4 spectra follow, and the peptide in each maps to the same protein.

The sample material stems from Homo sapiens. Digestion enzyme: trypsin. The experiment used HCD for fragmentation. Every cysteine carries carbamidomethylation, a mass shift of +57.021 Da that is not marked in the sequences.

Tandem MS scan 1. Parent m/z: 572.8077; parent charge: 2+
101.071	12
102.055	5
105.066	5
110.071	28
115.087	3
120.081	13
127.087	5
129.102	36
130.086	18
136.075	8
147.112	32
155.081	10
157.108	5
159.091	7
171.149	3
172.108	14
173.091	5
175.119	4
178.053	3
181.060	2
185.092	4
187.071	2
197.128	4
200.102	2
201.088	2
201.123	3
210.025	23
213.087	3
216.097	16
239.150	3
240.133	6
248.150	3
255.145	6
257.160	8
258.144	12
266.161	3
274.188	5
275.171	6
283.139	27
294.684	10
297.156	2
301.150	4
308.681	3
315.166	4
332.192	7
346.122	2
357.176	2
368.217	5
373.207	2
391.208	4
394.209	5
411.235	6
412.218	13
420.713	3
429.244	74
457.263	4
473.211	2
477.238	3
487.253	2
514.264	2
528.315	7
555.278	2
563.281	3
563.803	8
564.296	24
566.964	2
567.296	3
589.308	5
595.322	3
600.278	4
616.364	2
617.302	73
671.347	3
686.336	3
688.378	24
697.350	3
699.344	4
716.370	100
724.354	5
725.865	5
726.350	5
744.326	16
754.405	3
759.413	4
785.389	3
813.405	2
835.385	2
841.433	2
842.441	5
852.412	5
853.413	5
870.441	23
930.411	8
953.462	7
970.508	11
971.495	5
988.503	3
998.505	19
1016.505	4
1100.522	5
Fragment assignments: 147.112 = y1 +K | 275.171 = y2 +Q | 332.192 = y3 +G | 429.244 = y4 +P | 528.315 = y5 +V | 754.405 = y7 +PE | 841.433 = y8 +S | 988.503 = y9 +F | 391.208 = b3 +RFS | 617.302 = b5 +PE | 716.370 = b6 +V | 870.441 = b8 +PG | 998.505 = b9 +Q | 129.102 = y1-H2O | 130.086 = y1-NH3 | 257.160 = y2-H2O | 258.144 = y2-NH3 | 315.166 = y3-NH3 | 411.235 = y4-H2O | 412.218 = y4-NH3 | 970.508 = y9-H2O | 600.278 = b5-NH3 | 699.344 = b6-NH3 | 853.413 = b8-NH3 | 589.308 = a5 | 688.378 = a6 | 563.803 = precursor-H2O^2 | 564.296 = precursor-NH3^2 | 127.087 = int(PG-CO) | 155.081 = int(PG) | 185.092 = int(SP) | 197.128 = int(VP) | 283.139 = int(PGQ) | 101.071 = imm(Q) | 102.055 = imm(E) | 120.081 = imm(F)
Best match: RFSPEVPGQK
Posterior probability: 99%
Alternative assignments: none in contention

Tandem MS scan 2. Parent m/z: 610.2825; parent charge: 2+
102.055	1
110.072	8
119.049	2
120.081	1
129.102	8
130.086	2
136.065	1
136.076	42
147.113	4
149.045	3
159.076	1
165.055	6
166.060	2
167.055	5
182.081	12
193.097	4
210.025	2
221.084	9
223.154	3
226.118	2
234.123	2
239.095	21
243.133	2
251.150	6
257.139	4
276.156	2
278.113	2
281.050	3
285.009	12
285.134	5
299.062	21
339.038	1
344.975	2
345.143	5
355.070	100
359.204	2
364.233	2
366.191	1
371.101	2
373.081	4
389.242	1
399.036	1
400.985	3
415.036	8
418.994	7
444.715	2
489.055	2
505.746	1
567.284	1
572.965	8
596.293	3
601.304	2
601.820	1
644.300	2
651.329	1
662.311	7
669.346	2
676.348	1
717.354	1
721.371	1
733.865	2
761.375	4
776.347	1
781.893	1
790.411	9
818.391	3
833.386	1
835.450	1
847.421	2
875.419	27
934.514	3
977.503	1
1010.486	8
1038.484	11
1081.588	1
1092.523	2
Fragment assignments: 182.081 = y1 +Y | 345.143 = y2 +Y | 359.204 = b3 +TTR | 662.311 = b6 +TSD | 761.375 = b7 +V | 818.391 = b8 +G | 875.419 = b9 +G | 1038.484 = b10 +Y | 644.300 = b6-H2O | 847.421 = a9 | 1010.486 = a10 | 278.113 = int(GGY) | 136.076 = imm(Y)
Best match: TTRTSDVGGYY
Posterior probability: 99%
Alternative assignments: none in contention

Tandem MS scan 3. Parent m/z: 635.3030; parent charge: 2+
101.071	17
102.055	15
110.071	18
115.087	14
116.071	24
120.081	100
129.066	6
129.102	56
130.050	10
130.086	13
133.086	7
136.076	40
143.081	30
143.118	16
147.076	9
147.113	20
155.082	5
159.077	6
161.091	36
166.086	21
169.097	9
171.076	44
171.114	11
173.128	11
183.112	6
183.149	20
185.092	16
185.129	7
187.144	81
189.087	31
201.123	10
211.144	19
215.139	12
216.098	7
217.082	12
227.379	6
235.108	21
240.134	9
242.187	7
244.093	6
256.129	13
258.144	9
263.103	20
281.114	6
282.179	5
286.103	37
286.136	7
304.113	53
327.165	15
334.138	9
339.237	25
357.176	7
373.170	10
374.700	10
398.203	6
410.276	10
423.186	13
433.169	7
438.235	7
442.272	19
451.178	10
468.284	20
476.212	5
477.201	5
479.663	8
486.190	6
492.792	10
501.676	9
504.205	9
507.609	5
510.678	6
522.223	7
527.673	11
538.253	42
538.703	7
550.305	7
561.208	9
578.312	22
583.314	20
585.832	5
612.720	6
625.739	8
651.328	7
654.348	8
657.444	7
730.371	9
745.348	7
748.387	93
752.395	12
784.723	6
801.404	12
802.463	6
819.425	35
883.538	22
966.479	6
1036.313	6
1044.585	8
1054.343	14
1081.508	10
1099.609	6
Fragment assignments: 166.086 = y1 +F | 281.114 = y2 +D | 538.253 = y4 +KE | 651.328 = y5 +I | 748.387 = y6 +P | 374.700 = y6^2 | 819.425 = y7 +A | 966.479 = y8 +F | 1081.508 = y9 +D | 189.087 = b2 +ST | 304.113 = b3 +D | 451.178 = b4 +F | 522.223 = b5 +A | 263.103 = y2-H2O | 730.371 = y6-H2O | 801.404 = y7-H2O | 171.076 = b2-H2O | 286.103 = b3-H2O | 433.169 = b4-H2O | 504.205 = b5-H2O | 161.091 = a2 | 423.186 = a4 | 282.179 = int(API) | 334.138 = int(DFA) | 339.237 = int(PIK) | 373.170 = int(KED) | 410.276 = int(APIK) | 468.284 = int(PIKE) | 102.055 = imm(E) | 120.081 = imm(F)
Best match: STDFAPIKEDF
Posterior probability: 99%
Alternative assignments: none in contention

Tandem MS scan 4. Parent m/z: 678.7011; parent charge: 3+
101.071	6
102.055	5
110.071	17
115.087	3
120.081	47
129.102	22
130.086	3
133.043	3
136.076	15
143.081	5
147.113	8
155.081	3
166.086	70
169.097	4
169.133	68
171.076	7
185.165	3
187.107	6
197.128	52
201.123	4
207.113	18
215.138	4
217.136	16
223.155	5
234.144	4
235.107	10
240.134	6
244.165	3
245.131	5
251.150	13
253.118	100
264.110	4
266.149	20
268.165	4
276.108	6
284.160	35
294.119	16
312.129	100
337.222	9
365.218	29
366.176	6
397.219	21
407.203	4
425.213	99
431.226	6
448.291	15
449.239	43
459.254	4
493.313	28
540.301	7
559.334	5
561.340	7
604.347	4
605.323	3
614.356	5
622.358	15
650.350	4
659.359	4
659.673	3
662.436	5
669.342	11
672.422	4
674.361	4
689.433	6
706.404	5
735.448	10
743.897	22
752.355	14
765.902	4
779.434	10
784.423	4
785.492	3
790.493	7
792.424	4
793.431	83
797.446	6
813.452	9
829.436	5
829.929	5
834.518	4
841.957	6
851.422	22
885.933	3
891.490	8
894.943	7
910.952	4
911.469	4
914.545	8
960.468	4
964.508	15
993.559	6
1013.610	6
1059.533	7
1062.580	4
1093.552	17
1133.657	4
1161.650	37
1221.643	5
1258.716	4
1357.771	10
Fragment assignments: 166.086 = y1 +F | 253.118 = y2 +S | 449.239 = y4 +PV | 813.452 = y8 | 312.129 = b3 +SSH | 425.213 = b4 +L | 752.355 = b7 +PTE | 851.422 = b8 +V | 964.508 = b9 +I | 1093.552 = b10 +E | 1221.643 = b11 +K | 743.897 = b14^2 +PPA | 793.431 = b15^2 +V | 841.957 = b16^2 +P | 891.490 = b17^2 +V | 235.107 = y2-H2O | 431.226 = y4-H2O | 294.119 = b3-H2O | 407.203 = b4-H2O | 784.423 = b15-H2O^2 | 397.219 = a4 | 169.097 = int(PA) | 169.133 = int(VP-CO) | 187.107 = int(VS) | 197.128 = int(VP) | 223.155 = int(HL-CO) | 251.150 = int(HL) | 266.149 = int(PPA) | 268.165 = int(PAV) | 284.160 = int(PVS) | 365.218 = int(PPAV) | 540.301 = int(PTEVI) | 561.340 = int(PPAVPV) | 669.342 = int(PTEVIE) | 102.055 = imm(E) | 110.071 = imm(H) | 120.081 = imm(F)
Best match: SSHLPTEVIEKPPAVPVSF
Posterior probability: 99%
Alternative assignments: none in contention

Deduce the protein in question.
Microtubule-associated protein 1B (MAP1B, P46821).